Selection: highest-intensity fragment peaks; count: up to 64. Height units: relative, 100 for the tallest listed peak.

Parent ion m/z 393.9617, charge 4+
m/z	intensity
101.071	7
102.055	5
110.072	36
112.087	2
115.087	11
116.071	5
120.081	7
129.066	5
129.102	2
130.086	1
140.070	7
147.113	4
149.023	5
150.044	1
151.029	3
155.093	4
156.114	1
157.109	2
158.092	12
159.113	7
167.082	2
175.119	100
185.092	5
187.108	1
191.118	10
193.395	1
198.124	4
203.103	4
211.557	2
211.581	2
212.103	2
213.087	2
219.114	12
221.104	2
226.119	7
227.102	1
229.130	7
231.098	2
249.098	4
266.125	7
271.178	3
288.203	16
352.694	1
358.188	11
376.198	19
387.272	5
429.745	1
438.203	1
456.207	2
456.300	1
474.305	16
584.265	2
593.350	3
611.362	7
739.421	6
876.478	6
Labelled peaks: imm Q (101.071), imm E (102.055), imm H (110.072), imm R-NH3 (112.087), y1-H2O (157.109), y1-NH3 (158.092), int SV-CO (159.113), y1 (175.119), int SV (187.108), a2 (198.124), int TE-CO (203.103), int TE-H2O (213.087), b2 (226.119), int TE (231.098), int HQ (266.125), y2-NH3 (271.178), y2 (288.203), y3 (387.272), b4-H2O (438.203), b4 (456.207), y4 (474.305), b5 (584.265), y5-H2O (593.350), y5 (611.362), y6 (739.421), y7 (876.478)
Putative IDs:
1. PQTEQIHQHSVLR	firm
Calculated mass: 1571.8168 Da
Precursor mass error: +0.5 ppm
Intensity explained: 65%
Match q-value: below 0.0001
From protein: Putative NAD(P)H nitroreductase YfhC (yfhC, O31571)
Organism: Bacillus subtilis
Observed mass: 1571.818 Da
Stretches of unproven order: P1-Q2, T3-E4

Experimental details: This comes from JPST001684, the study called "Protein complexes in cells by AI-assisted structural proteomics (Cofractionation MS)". Organism of origin: Bacillus subtilis subsp. subtilis str. 168. Experimental condition: strain: 168. Cleaved with trypsin. Acquisition instrument: Q Exactive.